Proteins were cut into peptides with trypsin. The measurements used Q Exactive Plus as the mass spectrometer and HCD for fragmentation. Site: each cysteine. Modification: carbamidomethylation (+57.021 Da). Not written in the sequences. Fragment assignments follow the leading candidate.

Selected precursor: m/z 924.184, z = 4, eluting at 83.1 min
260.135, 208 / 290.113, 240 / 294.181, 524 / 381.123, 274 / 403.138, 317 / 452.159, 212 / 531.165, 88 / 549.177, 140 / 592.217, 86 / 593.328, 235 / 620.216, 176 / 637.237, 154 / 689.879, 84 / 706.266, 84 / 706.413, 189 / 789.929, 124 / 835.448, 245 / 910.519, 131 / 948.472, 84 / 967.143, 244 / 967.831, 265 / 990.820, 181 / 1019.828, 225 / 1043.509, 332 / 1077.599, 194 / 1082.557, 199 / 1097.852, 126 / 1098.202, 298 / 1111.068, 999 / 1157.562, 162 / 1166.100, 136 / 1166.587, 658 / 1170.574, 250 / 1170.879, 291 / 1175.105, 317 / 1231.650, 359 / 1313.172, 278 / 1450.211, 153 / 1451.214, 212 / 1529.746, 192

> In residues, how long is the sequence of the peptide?
Number of residues: 34.

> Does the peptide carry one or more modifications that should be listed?
No modifications to list.

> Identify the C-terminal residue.
It is lysine (K).

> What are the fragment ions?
{"294.181": "y2 +FK", "593.328": "y5 +GLE", "706.413": "y6 +I", "835.448": "y7 +E", "1077.599": "y9 +NK", "689.879": "y12^2 +TSI", "789.929": "y14^2 +AE", "910.519": "y16^2 +LK", "1082.557": "y19^2 +NDD", "1111.068": "y20^2 +G", "1175.105": "y21^2 +Q", "1231.650": "y22^2 +L", "1313.172": "y23^2 +Y", "1450.211": "y26^2 +GGC", "967.143": "y26^3", "990.820": "y27^3 +A", "1019.828": "y28^3 +S", "1043.509": "y29^3 +A", "1097.852": "y30^3 +Y", "403.138": "b4", "637.237": "b6 +YA", "1166.100": "y21-H2O^2", "1166.587": "y21-NH3^2", "549.177": "b5-NH3", "620.216": "b6-NH3", "706.266": "b7-H2O", "381.123": "int GCY", "452.159": "int GCYA"}

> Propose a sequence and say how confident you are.
GQGCYASAGGCYLQGNDDLKAETSINKEIGLEFK
Estimated confidence: confident, 99%